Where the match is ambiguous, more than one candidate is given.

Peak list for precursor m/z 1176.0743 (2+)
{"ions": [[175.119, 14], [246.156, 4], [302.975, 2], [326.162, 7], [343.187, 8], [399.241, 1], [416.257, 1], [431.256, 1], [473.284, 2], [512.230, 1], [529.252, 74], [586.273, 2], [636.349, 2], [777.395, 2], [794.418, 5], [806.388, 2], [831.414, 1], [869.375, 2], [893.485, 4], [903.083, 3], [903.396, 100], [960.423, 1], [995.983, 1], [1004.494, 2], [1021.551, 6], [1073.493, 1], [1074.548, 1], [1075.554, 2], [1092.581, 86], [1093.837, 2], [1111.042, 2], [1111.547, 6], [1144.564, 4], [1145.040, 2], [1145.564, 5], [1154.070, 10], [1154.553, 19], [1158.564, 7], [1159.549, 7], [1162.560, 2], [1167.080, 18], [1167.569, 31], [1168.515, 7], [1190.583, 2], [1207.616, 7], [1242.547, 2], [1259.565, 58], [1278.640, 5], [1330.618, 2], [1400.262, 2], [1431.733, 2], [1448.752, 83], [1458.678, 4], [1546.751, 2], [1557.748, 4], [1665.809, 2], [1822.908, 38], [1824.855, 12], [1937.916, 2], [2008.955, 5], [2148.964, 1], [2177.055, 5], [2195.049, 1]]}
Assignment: WRADGTTDGLADAQVGTYGAVAR, near certain, 99%
Modified residues: none; Elemental formula: C100H155N31O35; Monoisotopic mass: 2350.1302 Da; Mass error: +1.6 ppm; Intensity explained: 85%; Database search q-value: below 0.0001; Measured neutral mass: 2350.134 Da
Explained peaks: 903.396: b8; 1092.581: y11; 1448.752: y15; 529.252: b4; 1259.565: b12; 1822.908: y19; 1167.569: precursor-NH3 2+; 1167.080: precursor-H2O 2+; 175.119: y1; 343.187: b2; 326.162: b2-NH3; 1207.616: y12; 1021.551: y10; 794.418: y8; 1278.640: y13; 2008.955: y21; 2177.055: b22; 893.485: y9; 1458.678: b14; 246.156: y2; 1557.748: b15; 1075.554: y11-NH3; 636.349: y6; 473.284: y5; 777.395: y8-NH3; 1937.916: y20; 586.273: b5; 1242.547: b12-NH3; 1330.618: b13; 1431.733: y15-NH3; 1190.583: y12-NH3; 1546.751: y16-NH3; 1073.493: b10; 512.230: b4-NH3; 960.423: b9; 995.983: y21-H2O 2+; 416.257: y4; 399.241: y4-NH3

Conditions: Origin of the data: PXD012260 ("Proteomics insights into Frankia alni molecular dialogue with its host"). The origin of the sample is Frankia alni ACN14a. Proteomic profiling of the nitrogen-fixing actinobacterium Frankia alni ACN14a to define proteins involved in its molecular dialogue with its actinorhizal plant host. Recorded for this sample: strain: ACN14a. Digestion protease: trypsin. Mass spectrometer: Q Exactive.